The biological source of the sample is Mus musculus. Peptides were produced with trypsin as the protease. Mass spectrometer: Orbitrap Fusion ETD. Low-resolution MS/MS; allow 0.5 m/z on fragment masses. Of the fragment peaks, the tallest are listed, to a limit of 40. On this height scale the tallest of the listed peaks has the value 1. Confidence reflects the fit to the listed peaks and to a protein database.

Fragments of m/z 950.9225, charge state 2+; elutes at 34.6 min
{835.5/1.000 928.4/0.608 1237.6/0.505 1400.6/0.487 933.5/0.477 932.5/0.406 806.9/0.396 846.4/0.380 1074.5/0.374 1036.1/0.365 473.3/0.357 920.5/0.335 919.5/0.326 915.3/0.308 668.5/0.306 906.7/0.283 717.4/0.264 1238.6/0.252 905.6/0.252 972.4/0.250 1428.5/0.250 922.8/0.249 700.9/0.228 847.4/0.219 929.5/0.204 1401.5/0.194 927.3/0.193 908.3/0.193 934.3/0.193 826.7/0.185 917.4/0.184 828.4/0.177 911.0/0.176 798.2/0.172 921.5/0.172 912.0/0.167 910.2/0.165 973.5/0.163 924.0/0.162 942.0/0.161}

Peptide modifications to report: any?
Yes. The peptide carries the following: carbamidomethylation on C2.

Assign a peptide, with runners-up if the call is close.
AC(cam)GPDYYEVEEDGIRK, 0.99

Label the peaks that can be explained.
473.3 y4+ | 717.4 y6+ +ED | 846.4 y7+ +E | 1074.5 y9+ +EV | 1237.6 y10+ +Y | 1400.6 y11+ +Y | 700.9 y11++ | 806.9 y13++ +PD | 835.5 y14++ +G | 915.3 y15++ +C(cam) | 1428.5 b12+ | 828.4 y7-H2O+ | 942.0 prec-H2O++ | 847.4 y7+ iso1 | 1238.6 y10+ iso1 | 1401.5 y11+ iso1